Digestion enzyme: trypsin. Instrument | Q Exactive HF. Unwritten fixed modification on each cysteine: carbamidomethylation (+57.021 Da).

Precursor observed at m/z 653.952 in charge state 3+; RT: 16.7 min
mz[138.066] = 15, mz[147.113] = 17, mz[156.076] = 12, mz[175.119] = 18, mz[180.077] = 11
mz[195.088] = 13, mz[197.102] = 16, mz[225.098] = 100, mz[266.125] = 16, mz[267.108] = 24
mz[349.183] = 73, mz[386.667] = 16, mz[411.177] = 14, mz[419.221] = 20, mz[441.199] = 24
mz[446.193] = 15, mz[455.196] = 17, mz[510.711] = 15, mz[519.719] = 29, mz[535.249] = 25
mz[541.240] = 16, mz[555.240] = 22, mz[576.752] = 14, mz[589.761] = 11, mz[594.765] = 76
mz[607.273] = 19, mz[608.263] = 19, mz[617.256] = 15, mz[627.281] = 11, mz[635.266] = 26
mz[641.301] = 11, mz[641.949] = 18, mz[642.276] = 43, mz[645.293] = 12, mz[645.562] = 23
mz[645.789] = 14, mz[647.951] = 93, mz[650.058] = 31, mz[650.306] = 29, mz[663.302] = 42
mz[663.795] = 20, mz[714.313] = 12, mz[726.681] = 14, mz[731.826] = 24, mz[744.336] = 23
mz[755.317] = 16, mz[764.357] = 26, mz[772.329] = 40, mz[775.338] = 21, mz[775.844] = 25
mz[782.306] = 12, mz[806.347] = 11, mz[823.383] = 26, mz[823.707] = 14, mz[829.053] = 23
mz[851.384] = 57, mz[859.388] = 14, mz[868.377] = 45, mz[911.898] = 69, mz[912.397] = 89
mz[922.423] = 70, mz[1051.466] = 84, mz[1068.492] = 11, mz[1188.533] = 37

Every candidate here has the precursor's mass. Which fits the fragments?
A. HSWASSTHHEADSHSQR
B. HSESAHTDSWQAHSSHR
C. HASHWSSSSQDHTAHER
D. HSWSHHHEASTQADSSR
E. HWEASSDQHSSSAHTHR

HSWSHHHEASTQADSSR (D). Matched fragment ions of the b and y series: 6 for A, 4 for B, 2 for C, 23 for D and 2 for E.

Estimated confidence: firm, 99%
Annotation:
- y1, 175.119
- a2, 197.102
- b2, 225.098
- int(HE), 267.108
- y3, 349.183
- b6 2+, 386.667
- b3, 411.177
- y4-H2O, 446.193
- b7 2+, 455.196
- b8-H2O 2+, 510.711
- b8 2+, 519.719
- y5, 535.249
- b9 2+, 555.240
- y11 2+, 594.765
- a5, 607.273
- y16 3+, 608.263
- b5-H2O, 617.256
- b5, 635.266
- y6-H2O, 645.293
- prec-H2O 3+, 647.951
- y6, 663.302
- y13 2+, 731.826
- a6, 744.336
- y7, 764.357
- b6, 772.329
- y14 2+, 775.338
- y14 2+ isotope, 775.844
- b14 2+, 806.347
- y8, 851.384
- y15-H2O 2+, 859.388
- y15 2+, 868.377
- y16 2+, 911.898
- y16 2+ isotope, 912.397
- y9, 922.423
- y10, 1051.466
- y11, 1188.533